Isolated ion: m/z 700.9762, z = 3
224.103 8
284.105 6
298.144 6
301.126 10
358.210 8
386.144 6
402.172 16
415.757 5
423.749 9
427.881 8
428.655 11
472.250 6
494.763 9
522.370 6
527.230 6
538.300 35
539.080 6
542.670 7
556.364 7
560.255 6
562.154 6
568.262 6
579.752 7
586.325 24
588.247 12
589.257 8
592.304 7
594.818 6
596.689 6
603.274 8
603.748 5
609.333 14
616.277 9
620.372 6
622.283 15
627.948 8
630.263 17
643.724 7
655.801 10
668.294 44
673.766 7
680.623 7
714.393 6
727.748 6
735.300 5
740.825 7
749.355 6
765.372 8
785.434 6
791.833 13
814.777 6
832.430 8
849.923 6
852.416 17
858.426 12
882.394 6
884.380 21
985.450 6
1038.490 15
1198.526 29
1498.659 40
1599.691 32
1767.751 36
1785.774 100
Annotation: 538.300 (y4), 609.333 (y5), 852.416 (y7), 1038.490 (y8), 1198.526 (y9), 668.294 (y10^2), 1498.659 (y11), 1599.691 (y12), 1785.774 (y13), 603.274 (b5), 358.210 (y3-NH3), 592.304 (y5-NH3), 740.825 (y11-H2O^2), 791.833 (y12-NH3^2), 1767.751 (y13-H2O), 884.380 (y13-H2O^2), 673.766 (b10-NH3^2), 301.126 (YH internal), 402.172 (TYH internal)
Peptide call: DSIWTYHC(cam)WNEAYLSR 99%
Modified residues: carbamidomethylation on C8; Molecular formula: C95H129N25O28S; Calculated monoisotopic mass: 2099.9160 Da; Error: -4.4 ppm; Share of listed intensity explained: 57%; Bonds covered: 9 of 15

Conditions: The study characterises the proteome of rainbow trout coelomic fluid and looks for proteins that explain why salmonid eggs stay viable after ovulation. Coelomic fluid from three salmonid species was compared with ovarian fluid from non-salmonid fishes. Rainbow trout coelomic fluid was also fractionated by gel filtration and anion exchange, and the fractions that preserved egg viability were analysed. The sample was digested using trypsin. Measurements were performed with timsTOF Pro as the instrument.